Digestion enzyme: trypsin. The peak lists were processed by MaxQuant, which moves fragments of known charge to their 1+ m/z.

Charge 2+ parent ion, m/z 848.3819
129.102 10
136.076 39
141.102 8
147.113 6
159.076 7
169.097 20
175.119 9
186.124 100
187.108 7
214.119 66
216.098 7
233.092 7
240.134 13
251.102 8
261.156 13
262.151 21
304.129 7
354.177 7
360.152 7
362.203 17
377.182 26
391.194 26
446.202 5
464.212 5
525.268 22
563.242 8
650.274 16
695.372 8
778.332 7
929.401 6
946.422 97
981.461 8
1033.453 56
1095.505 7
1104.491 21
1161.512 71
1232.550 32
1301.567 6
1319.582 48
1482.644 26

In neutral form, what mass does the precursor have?
Computed: 1694.749 Da. Method: (m/z − 1.00728) × 2.

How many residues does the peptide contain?
17 residues.

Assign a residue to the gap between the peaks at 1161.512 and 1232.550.
It works out to 71.038, which fits alanine (A) (residue mass 71.037).

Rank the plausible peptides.
NVYSAGASPAQSGDESR [firm, 99%]

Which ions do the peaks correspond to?
m/z 175.12: y1
m/z 262.15: y2
m/z 391.19: y3
m/z 563.24: y5
m/z 650.27: y6
m/z 778.33: y7
m/z 946.42: y9
m/z 1033.45: y10
m/z 1104.49: y11
m/z 1161.51: y12
m/z 1232.55: y13
m/z 1319.58: y14
m/z 1482.64: y15
m/z 214.12: b2
m/z 377.18: b3
m/z 464.21: b4
m/z 929.40: y9-17
m/z 1301.57: y14-18
m/z 360.15: b3-17
m/z 446.20: b4-18
m/z 186.12: a2
m/z 141.10: int. PA-28
m/z 159.08: int. SA
m/z 169.10: int. PA
m/z 216.10: int. QS
m/z 233.09: int. YS-18
m/z 251.10: int. YS
m/z 136.08: Imm-Y

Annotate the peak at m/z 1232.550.
m/z 1232.550 corresponds to y13, i.e. the last 13 residues (AGASPAQSGDESR), charge 1+.

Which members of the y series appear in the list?
y1, y2, y3, y5, y6, y7, y9, y10, y11, y12, y13, y14 and y15.

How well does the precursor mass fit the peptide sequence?
Calculation gives m/z 848.3821, hence an error of -0.2 ppm.

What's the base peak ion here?
It is a2 at m/z 186.124: the first 2 residues (NV), charge 1+, minus CO.